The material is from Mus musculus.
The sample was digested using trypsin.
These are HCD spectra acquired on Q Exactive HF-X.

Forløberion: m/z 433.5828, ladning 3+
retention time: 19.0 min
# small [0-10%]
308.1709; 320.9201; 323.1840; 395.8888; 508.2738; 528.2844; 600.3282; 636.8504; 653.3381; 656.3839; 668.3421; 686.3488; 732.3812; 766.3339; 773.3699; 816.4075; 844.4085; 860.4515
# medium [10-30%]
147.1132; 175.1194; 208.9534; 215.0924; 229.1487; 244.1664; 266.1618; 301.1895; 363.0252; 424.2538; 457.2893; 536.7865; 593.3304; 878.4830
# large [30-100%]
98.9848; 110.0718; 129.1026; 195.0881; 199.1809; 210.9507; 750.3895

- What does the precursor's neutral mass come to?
  First m/z − 1.00728, then × 3: 1297.727 Da.

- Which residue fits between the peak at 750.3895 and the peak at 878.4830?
  The residue matching the gap of 128.0935 is lysine (K), residue mass 128.0950.

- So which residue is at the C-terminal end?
  Lysine, symbol K.

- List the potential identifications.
  LLGHKPSQHGPK (0.99)

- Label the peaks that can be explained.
  147.1132 y1; 244.1664 y2; 301.1895 y3; 653.3381 y6; 750.3895 y7; 878.4830 y8; 508.2738 y9^2; 536.7865 y10^2; 593.3304 y11^2; 395.8888 y11^3; 528.2844 b10^2; 129.1026 y1-H2O; 732.3812 y7-H2O; 199.1809 a2; 308.1709 internal LGH; 323.1840 internal GHK; 110.0718 imm H